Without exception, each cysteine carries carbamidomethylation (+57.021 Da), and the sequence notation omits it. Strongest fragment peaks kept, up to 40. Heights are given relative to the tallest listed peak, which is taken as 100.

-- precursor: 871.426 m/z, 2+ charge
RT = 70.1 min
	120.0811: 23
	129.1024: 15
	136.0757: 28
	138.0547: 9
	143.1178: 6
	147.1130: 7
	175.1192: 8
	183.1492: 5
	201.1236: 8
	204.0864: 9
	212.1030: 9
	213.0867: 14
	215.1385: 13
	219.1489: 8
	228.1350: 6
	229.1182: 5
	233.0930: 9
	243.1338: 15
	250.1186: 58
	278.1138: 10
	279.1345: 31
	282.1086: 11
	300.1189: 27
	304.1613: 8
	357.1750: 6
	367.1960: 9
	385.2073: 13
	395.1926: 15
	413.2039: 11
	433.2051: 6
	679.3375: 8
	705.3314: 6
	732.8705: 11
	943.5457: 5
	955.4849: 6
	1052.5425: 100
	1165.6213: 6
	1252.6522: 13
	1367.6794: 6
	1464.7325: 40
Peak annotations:
imm(F) 120.0811
imm(Y) 136.0757
y1+ 175.1192
int(SL) 201.1236
int(PD) 213.0867
int(VE) 229.1182
a2+ 250.1186
b2+ 278.1138
int(PDS-H2O) 282.1086
int(PDS) 300.1189
y2+ 304.1613
int(PDSL) 413.2039
y3+ 433.2051
y5+ 679.3375
y12++ 732.8705
y7+ 955.4849
y8+ 1052.5425
y9+ 1165.6213
y10+ 1252.6522
y11+ 1367.6794
y12+ 1464.7325
Candidates, best first:
1. NYPDSLPYLFVEER (prob. 99%)
Mods: none; Bonds covered: 10 of 13; Source protein: Myosin-IB (PSYICH_LOCUS792, A0A9P0CFX6); Observed mass: 1740.837 Da; Residues the ladder does not order: N1-Y2, Y8-L9, F10-V11

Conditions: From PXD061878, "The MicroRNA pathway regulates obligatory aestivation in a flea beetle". Organism of origin: Psylliodes chrysocephalus. The sample: material: whole body, adult females (pool of 4). The peptides come from proteins digested with trypsin. Run on Q Exactive, fragmented with HCD.